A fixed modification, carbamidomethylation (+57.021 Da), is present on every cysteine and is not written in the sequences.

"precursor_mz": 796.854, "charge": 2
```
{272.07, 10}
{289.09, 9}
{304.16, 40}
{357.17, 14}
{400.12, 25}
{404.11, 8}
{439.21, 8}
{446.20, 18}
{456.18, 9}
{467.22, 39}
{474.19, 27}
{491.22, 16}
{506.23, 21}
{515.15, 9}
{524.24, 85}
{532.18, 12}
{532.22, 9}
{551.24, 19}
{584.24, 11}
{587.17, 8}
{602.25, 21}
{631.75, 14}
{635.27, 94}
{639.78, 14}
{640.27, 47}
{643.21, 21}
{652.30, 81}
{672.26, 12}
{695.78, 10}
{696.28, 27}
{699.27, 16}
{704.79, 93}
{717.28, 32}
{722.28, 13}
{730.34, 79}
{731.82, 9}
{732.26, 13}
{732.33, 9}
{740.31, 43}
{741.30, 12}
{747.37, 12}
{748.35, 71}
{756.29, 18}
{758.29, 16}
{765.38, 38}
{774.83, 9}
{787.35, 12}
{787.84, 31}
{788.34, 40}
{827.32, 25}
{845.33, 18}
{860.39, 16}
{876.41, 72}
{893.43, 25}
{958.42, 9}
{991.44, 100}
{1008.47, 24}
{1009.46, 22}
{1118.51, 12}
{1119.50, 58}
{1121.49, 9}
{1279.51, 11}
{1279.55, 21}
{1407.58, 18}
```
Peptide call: LAECQDQLQ[-17.0265]GYER - 30% or LAECQDQ[-17.0265]LQGYER - 5%
These differ only in where the modification sits.
Measured neutral mass: 1591.693 Da
Fragment ions, taking the likeliest candidate:
```
{272.07, 10} n/a
{289.09, 9} n/a
{304.16, 40} y2
{357.17, 14} n/a
{400.12, 25} n/a
{404.11, 8} n/a
{439.21, 8} n/a
{446.20, 18} a4
{456.18, 9} b4-H2O
{467.22, 39} y3
{474.19, 27} b4
{491.22, 16} n/a
{506.23, 21} y4-H2O
{515.15, 9} n/a
{524.24, 85} y4
{532.18, 12} int CQDQ
{532.22, 9} n/a
{551.24, 19} y9-H2O^2
{584.24, 11} b5-H2O
{587.17, 8} n/a
{602.25, 21} b5
{631.75, 14} y10-NH3^2
{635.27, 94} y5
{639.78, 14} n/a
{640.27, 47} y10^2
{643.21, 21} n/a
{652.30, 81} n/a
{672.26, 12} n/a
{695.78, 10} y11-H2O^2
{696.28, 27} y11-NH3^2
{699.27, 16} b6-H2O
{704.79, 93} y11^2
{717.28, 32} b6
{722.28, 13} n/a
{730.34, 79} y6-H2O
{731.82, 9} n/a
{732.26, 13} n/a
{732.33, 9} n/a
{740.31, 43} y12^2
{741.30, 12} n/a
{747.37, 12} n/a
{748.35, 71} y6
{756.29, 18} n/a
{758.29, 16} n/a
{765.38, 38} n/a
{774.83, 9} n/a
{787.35, 12} n/a
{787.84, 31} parent-H2O^2
{788.34, 40} parent-NH3^2
{827.32, 25} b7-H2O
{845.33, 18} b7
{860.39, 16} n/a
{876.41, 72} y7
{893.43, 25} n/a
{958.42, 9} b8
{991.44, 100} y8
{1008.47, 24} n/a
{1009.46, 22} n/a
{1118.51, 12} n/a
{1119.50, 58} y9
{1121.49, 9} n/a
{1279.51, 11} n/a
{1279.55, 21} y10
{1407.58, 18} n/a
```

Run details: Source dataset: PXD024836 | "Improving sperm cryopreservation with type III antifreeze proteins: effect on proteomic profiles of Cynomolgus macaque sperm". Cleavage enzyme: trypsin. The peptides were measured on timsTOF Pro.